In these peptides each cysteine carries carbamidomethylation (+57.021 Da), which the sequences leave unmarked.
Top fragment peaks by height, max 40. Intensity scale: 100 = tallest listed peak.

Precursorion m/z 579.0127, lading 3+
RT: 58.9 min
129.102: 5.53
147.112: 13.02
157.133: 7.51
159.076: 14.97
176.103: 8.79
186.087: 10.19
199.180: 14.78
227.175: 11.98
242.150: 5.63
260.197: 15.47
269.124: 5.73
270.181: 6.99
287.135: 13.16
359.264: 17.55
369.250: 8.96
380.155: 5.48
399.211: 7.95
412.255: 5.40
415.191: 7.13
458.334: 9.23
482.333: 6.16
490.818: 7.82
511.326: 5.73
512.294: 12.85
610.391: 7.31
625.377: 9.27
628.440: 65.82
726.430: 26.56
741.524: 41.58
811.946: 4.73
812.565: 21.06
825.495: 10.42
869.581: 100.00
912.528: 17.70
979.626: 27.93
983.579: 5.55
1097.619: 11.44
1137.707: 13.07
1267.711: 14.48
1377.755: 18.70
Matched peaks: 399.211 is y3; 412.255 is b7 2+; 512.294 is y4; 625.377 is y5; 726.430 is y6; 825.495 is y7; 912.528 is y8; 983.579 is y9; 1097.619 is y10
Candidate peptides: {"[+42.0106]-LLLQKNASVTILHSR": "70%", "LLLQK[+42.0106]NASVTILHSR": "30%"}
Protein match: Bifunctional protein FolD (folD, Q99V34)
Residues: 177-191
Species: Staphylococcus aureus

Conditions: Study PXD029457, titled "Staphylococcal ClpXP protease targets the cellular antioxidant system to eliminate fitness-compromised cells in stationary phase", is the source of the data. Sample origin: Staphylococcus aureus. Digestion was done with trypsin. Measurements were performed with Orbitrap Fusion Lumos as the instrument.